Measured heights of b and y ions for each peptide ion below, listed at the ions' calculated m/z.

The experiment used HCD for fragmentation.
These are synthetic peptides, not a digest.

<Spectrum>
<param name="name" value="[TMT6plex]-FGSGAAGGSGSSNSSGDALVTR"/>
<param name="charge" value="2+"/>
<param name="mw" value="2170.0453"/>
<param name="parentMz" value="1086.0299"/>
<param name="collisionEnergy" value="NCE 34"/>
<mass>175.119 276.167 375.235 377.239 434.260 521.292 559.356 578.314 649.351 720.388 731.405 777.409 818.437 834.431 905.469 921.463 978.484 1019.512 1065.516 1106.544 1250.597 1266.591 1337.629 1394.651 1451.672 1522.709 1612.704 1794.821</mass>
<height>25.00 8.00 7.00 18.99 13.00 10.00 100.00 18.01 28.00 31.01 5.00 16.00 8.00 8.00 6.00 13.00 5.00 8.00 11.00 5.00 7.00 10.00 5.00 9.00 18.01 11.00 25.00 8.00</height>
<annotation>"y_1" "y_2" "y_3" "b_1" "b_2" "b_3" "y_5" "b_4" "b_5" "b_6" "y_7" "b_7" "y_8" "b_8" "y_9" "b_9" "b_10" "y_10" "b_11" "y_11" "y_13" "b_13" "y_14" "y_15" "y_16" "y_17" "b_17" "y_21"</annotation>
</Spectrum>

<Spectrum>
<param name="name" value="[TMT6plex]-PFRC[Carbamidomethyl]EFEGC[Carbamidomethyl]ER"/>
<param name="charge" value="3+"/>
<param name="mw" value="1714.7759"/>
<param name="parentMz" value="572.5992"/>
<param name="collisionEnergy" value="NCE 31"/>
<mass>175.119 304.162 315.700 395.715 399.166 460.237 464.192 474.291 521.214 533.771 598.292 621.753 626.803 630.393 650.256 706.818 771.339 797.325 926.367 1086.398</mass>
<height>93.02 7.00 30.00 11.00 6.00 50.98 4.00 18.99 81.98 14.00 52.98 4.00 31.01 6.00 52.00 45.00 100.00 64.99 15.00 20.00</height>
<annotation>"y_1" "y_2" "b_3(2+)" "b_4(2+)" "y_6(2+)" "b_5(2+)" "y_3" "b_2" "y_4" "b_6(2+)" "b_7(2+)" "y_9(2+)" "b_8(2+)" "b_3" "y_5" "b_9(2+)" "b_10(2+)" "y_6" "y_7" "y_8"</annotation>
</Spectrum>

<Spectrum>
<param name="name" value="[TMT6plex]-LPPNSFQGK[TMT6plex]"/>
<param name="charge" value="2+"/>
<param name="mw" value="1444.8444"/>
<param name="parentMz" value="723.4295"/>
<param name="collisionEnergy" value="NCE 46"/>
<mass>343.254 376.276 433.297 440.307 561.356 651.403 708.424 795.456 909.499 1006.552 1103.605</mass>
<height>58.01 37.01 100.00 4.00 54.00 3.00 23.00 27.00 18.01 17.00 7.00</height>
<annotation>"b_1" "y_1" "y_2" "b_2" "y_3" "b_4" "y_4" "y_5" "y_6" "y_7" "y_8"</annotation>
</Spectrum>

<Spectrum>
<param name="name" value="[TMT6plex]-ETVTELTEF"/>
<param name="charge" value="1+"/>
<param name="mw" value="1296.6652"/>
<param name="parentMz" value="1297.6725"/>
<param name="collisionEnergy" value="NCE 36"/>
<mass>359.213 460.260 559.329 660.377 789.419 902.503 1003.551 1132.594</mass>
<height>56.01 87.99 58.01 58.98 100.00 28.00 9.00 3.00</height>
<annotation>"b_1" "b_2" "b_3" "b_4" "b_5" "b_6" "b_7" "b_8"</annotation>
</Spectrum>

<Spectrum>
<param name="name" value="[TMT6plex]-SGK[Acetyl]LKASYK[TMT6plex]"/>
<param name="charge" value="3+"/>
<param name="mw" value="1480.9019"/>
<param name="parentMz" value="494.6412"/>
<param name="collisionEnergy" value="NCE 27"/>
<mass>376.276 393.258 428.776 472.292 539.339 553.824 626.371 697.408 785.508</mass>
<height>41.99 83.98 28.00 15.00 91.02 2.00 83.98 100.00 2.00</height>
<annotation>"y_1" "b_5(2+)" "b_6(2+)" "b_7(2+)" "y_2" "b_8(2+)" "y_3" "y_4" "b_5"</annotation>
</Spectrum>

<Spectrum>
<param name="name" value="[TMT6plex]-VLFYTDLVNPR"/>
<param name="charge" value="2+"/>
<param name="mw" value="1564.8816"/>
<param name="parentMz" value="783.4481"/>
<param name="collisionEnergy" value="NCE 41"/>
<mass>175.119 272.172 329.239 386.215 442.323 485.283 589.391 598.367 713.394 752.454 814.442 853.502 968.529 977.505 1081.613 1124.573 1180.682 1237.658 1294.724</mass>
<height>21.00 46.00 89.99 10.00 52.00 9.00 43.99 100.00 8.00 18.99 10.00 6.00 75.00 15.00 15.00 22.00 4.00 30.00 2.00</height>
<annotation>"y_1" "y_2" "b_1" "y_3" "b_2" "y_4" "b_3" "y_5" "y_6" "b_4" "y_7" "b_5" "b_6" "y_8" "b_7" "y_9" "b_8" "y_10" "b_9"</annotation>
</Spectrum>

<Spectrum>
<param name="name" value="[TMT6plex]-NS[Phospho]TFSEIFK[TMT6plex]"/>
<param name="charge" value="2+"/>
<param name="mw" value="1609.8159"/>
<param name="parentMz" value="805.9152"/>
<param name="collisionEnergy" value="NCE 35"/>
<mass>344.213 376.276 511.211 523.344 636.428 759.328 765.471 852.503 975.402 999.571 1088.486 1100.619</mass>
<height>64.01 100.00 15.00 72.02 46.00 8.00 38.99 37.99 9.00 32.01 8.00 46.00</height>
<annotation>"b_1" "y_1" "b_2" "y_2" "y_3" "b_4" "y_4" "y_5" "b_6" "y_6" "b_7" "y_7"</annotation>
</Spectrum>

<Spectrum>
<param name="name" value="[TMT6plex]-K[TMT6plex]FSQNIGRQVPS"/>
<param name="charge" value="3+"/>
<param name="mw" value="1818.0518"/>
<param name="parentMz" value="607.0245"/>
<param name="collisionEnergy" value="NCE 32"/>
<mass>203.103 294.218 302.171 367.752 411.268 475.297 532.319 587.428 588.861 617.371 643.352 695.422 756.436 759.451 808.985 870.479 998.538 1085.570 1232.638</mass>
<height>100.00 20.00 4.44 14.44 21.11 21.11 43.33 5.55 24.44 20.00 16.66 15.55 7.78 18.88 24.44 12.22 7.78 5.55 6.67</height>
<annotation>"y_2" "b_1(2+)" "y_3" "b_2(2+)" "b_3(2+)" "b_4(2+)" "b_5(2+)" "b_1" "b_6(2+)" "b_7(2+)" "y_6" "b_8(2+)" "y_7" "b_9(2+)" "b_10(2+)" "y_8" "y_9" "y_10" "y_11"</annotation>
</Spectrum>

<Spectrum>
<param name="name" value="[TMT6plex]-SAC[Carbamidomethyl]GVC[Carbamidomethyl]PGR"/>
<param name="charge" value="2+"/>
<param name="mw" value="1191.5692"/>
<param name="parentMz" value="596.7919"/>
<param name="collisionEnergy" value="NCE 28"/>
<mass>175.119 317.202 329.193 388.239 489.224 645.314 704.360 805.344 864.391 876.381 1018.465</mass>
<height>27.00 38.99 36.01 23.00 17.00 21.00 72.02 23.00 100.00 41.99 37.01</height>
<annotation>"y_1" "b_1" "y_3" "b_2" "y_4" "y_6" "b_5" "y_7" "b_6" "y_8" "b_8"</annotation>
</Spectrum>

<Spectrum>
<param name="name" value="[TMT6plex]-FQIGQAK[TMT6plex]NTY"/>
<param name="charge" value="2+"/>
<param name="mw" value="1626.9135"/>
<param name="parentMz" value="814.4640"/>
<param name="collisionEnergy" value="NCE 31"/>
<mass>377.239 505.297 616.382 618.381 673.403 675.403 723.927 754.430 803.461 825.467 874.498 953.525 1010.547 1123.631 1251.689</mass>
<height>52.98 79.98 39.99 46.00 49.00 17.00 46.00 30.00 33.01 37.01 27.00 15.00 100.00 49.00 49.00</height>
<annotation>"b_1" "b_2" "b_7(2+)" "b_3" "b_8(2+)" "b_4" "b_9(2+)" "y_4" "b_5" "y_5" "b_6" "y_6" "y_7" "y_8" "y_9"</annotation>
</Spectrum>

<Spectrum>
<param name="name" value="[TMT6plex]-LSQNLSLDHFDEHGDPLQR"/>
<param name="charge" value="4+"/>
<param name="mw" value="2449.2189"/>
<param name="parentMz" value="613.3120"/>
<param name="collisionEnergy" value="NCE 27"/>
<mass>175.119 257.161 343.254 411.714 430.286 450.878 476.236 489.220 513.314 526.915 533.749 555.925 558.345 589.295 593.620 607.283 608.302 619.341 628.341 631.634 646.645 672.388 675.813 685.363 692.875 733.326 750.388 785.472 789.868 814.910 822.422 833.384 872.504 889.926 946.948 951.464 969.463 985.588 1066.491 1100.615</mass>
<height>11.36 9.09 9.09 13.64 9.09 11.36 40.92 4.54 100.00 9.09 2.27 13.64 36.35 13.64 9.09 15.91 15.91 11.36 9.09 2.27 63.62 75.00 31.81 29.54 4.54 25.00 45.46 11.36 27.27 20.46 2.27 77.29 6.82 6.82 4.54 2.27 4.54 2.27 2.27 4.54</height>
<annotation>"y_1" "y_4(2+)" "b_1" "y_7(2+)" "b_2" "y_11(3+)" "y_8(2+)" "y_12(3+)" "y_4" "y_13(3+)" "y_9(2+)" "y_14(3+)" "b_3" "b_13(3+)" "y_15(3+)" "y_10(2+)" "b_14(3+)" "b_9(2+)" "y_5" "y_16(3+)" "b_15(3+)" "b_4" "y_11(2+)" "y_6" "b_10(2+)" "y_12(2+)" "b_11(2+)" "b_5" "y_13(2+)" "b_12(2+)" "y_7" "y_14(2+)" "b_6" "y_15(2+)" "y_16(2+)" "y_8" "b_15(2+)" "b_7" "y_9" "b_8"</annotation>
</Spectrum>